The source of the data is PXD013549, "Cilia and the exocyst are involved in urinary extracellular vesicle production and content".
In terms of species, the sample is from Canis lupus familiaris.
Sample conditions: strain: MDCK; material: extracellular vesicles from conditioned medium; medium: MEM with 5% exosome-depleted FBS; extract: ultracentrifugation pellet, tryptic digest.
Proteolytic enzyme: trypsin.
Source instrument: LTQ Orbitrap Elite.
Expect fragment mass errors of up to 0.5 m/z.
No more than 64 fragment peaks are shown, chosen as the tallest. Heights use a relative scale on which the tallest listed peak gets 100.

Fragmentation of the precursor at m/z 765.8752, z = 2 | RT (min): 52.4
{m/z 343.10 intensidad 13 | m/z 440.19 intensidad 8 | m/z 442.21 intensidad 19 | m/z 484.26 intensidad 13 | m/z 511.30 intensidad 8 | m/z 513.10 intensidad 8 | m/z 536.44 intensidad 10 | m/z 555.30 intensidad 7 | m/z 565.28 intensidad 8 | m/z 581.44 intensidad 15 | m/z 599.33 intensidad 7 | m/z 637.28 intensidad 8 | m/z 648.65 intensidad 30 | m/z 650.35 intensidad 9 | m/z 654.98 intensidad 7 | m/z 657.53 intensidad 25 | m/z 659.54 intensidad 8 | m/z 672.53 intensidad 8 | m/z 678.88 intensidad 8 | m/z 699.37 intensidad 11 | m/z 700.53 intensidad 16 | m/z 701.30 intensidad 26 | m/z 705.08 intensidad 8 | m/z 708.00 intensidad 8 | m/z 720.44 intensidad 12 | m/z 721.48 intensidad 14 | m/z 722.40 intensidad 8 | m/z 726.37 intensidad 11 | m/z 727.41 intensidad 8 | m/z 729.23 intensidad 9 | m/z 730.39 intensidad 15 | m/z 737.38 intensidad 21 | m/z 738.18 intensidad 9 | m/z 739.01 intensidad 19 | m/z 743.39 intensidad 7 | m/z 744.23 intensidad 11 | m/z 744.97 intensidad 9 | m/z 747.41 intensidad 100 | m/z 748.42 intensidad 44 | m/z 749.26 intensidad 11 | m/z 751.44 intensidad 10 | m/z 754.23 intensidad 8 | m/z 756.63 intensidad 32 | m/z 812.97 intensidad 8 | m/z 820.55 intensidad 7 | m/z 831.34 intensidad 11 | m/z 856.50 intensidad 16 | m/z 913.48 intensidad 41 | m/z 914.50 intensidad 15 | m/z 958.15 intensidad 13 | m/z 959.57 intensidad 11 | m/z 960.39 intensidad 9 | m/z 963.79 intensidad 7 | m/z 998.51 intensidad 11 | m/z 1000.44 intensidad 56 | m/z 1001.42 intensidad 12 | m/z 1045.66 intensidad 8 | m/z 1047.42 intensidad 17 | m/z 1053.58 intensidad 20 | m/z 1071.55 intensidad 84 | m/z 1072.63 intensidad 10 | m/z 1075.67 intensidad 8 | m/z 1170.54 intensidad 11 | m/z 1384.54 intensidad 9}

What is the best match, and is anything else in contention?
{"SEGSVASGSGLDSLHK": "very strong, 99%"}

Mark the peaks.
  1071.55 y11
  1000.44 y10
  913.48 y9
  756.63 p-18^2+
  442.21 b5-18
  1047.42 b12
  856.50 y8
  914.50 y9 M+1
  484.26 y4
  343.10 b4-18
  1001.42 y10 M+1
  744.23 b9-18
  1170.54 y12
  751.44 y7-18
  1072.63 y11 M+1
  536.44 y11^2+
  1384.54 b15
  513.10 b6-18
  599.33 y5

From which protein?
Actin related protein 2/3 complex subunit 1B (ARPC1B, A0A8C0RL57), residues 464 to 479.